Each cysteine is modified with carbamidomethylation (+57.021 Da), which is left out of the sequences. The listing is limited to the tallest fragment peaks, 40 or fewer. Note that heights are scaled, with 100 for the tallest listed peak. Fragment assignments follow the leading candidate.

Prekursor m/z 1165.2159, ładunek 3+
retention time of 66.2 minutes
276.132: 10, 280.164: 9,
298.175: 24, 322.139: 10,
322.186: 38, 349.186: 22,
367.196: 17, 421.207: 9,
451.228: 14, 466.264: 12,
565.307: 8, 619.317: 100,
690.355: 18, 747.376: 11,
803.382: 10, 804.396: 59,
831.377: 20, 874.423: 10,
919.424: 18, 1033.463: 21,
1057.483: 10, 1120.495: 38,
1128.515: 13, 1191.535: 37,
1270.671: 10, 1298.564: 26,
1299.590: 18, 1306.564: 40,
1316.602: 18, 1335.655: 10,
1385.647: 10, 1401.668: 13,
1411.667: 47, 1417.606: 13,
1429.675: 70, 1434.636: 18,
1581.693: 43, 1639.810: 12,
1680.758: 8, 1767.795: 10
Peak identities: 322.19 (y2); 451.23 (y3); 619.32 (y5); 690.36 (y6); 747.38 (y7); 804.40 (y8); 919.42 (y9); 1033.46 (y10); 1120.50 (y11); 1191.54 (y12); 1306.56 (y13); 1434.64 (y14); 1581.69 (y15); 1680.76 (y16); 1767.80 (y17); 322.14 (b3); 421.21 (b4); 831.38 (b7); 1057.48 (b9); 1128.52 (b10); 1316.60 (b12); 1429.68 (b13); 1639.81 (b15); 1417.61 (y14-NH3); 1411.67 (b13-H2O); 803.38 (a7); 276.13 (FQ internal); 280.16 (PIS-H2O internal); 298.18 (PIS internal)
Rank 1: SYAVLCHPEASTIPISSVFQDASNDGGAPAEFR 0.75

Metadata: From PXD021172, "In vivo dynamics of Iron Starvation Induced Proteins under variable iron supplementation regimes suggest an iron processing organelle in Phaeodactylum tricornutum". organism=Phaeodactylum tricornutum. Experimental condition: material: cells. Enzyme: trypsin. The instrument in this experiment was Q Exactive Plus.